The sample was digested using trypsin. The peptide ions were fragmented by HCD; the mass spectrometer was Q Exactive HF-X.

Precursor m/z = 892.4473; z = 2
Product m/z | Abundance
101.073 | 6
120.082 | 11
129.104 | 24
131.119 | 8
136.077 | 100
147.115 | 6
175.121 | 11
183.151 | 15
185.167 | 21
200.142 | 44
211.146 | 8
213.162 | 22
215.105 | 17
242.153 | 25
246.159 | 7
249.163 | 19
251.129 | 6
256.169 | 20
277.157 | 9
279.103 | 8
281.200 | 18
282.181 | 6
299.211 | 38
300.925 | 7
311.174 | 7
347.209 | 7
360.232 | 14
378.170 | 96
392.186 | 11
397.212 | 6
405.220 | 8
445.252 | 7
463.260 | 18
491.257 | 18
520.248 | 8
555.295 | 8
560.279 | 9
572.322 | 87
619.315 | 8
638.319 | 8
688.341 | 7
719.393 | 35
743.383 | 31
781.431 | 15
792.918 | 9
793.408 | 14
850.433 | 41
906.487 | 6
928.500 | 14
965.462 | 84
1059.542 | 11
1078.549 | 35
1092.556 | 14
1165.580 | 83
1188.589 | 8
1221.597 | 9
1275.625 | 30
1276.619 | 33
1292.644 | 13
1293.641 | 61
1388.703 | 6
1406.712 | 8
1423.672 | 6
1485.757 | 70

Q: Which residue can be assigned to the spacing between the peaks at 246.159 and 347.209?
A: Delta = 101.050; match: threonine (T) (residue mass 101.048).

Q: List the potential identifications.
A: VDYIQSIDMFPQTAR - 0.99

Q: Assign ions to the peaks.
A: [(101.073, "imm(Q)"), (120.082, "imm(F)"), (136.077, "imm(Y)"), (175.121, "y1"), (215.105, "b2"), (242.153, "IQ internal"), (246.159, "y2"), (249.163, "YI-CO internal"), (277.157, "YI internal"), (279.103, "DY internal"), (347.209, "y3"), (378.170, "b3"), (392.186, "DYI internal"), (405.220, "YIQ internal"), (463.260, "a4"), (491.257, "b4"), (520.248, "DYIQ internal"), (555.295, "y5-NH3"), (572.322, "y5"), (619.315, "b5"), (638.319, "y11-H2O 2+"), (688.341, "b6-H2O"), (719.393, "y6"), (850.433, "y7"), (965.462, "y8"), (1078.549, "y9"), (1165.580, "y10"), (1275.625, "y11-H2O"), (1276.619, "y11-NH3"), (1293.641, "y11"), (1388.703, "y12-H2O")]
Further peaks fit a co-eluting peptide: AKVPLSEMFGYATTLR/2 at m/z 892.49, with b2 200.142, b3 299.211, y7 781.431, y8 928.500, y9 1059.542, y10 1188.589, y13 1485.757